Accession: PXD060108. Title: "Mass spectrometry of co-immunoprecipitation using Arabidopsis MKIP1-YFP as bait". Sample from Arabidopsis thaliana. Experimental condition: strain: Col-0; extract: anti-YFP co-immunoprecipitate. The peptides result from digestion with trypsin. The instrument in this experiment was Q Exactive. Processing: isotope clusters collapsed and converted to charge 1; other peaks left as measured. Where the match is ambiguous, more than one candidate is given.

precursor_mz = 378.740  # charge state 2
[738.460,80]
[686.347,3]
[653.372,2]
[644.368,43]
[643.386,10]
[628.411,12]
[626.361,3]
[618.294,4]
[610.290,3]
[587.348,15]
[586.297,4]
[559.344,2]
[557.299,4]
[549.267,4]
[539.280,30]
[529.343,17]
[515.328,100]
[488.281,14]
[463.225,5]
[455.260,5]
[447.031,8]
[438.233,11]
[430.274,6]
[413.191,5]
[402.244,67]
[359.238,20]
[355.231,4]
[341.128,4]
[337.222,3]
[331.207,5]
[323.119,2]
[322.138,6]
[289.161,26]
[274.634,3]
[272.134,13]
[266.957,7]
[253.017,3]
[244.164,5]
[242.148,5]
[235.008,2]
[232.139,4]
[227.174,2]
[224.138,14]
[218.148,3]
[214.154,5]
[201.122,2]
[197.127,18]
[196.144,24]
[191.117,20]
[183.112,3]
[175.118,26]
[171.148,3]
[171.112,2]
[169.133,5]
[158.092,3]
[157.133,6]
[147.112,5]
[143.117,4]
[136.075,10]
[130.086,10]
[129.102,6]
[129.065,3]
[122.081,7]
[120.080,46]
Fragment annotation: [(158.092, "y1-NH3"), (175.118, "y1"), (214.154, "a2"), (224.138, "b2-H2O"), (232.139, "y2"), (242.148, "b2"), (272.134, "y3-NH3"), (289.161, "y3"), (337.222, "b3-H2O"), (355.231, "b3"), (402.244, "y4"), (515.328, "y5"), (628.411, "y6")]
Possible identities:
#1 QIIIGGR - weak, 50%
#2 QLLIGGR - weak, 50%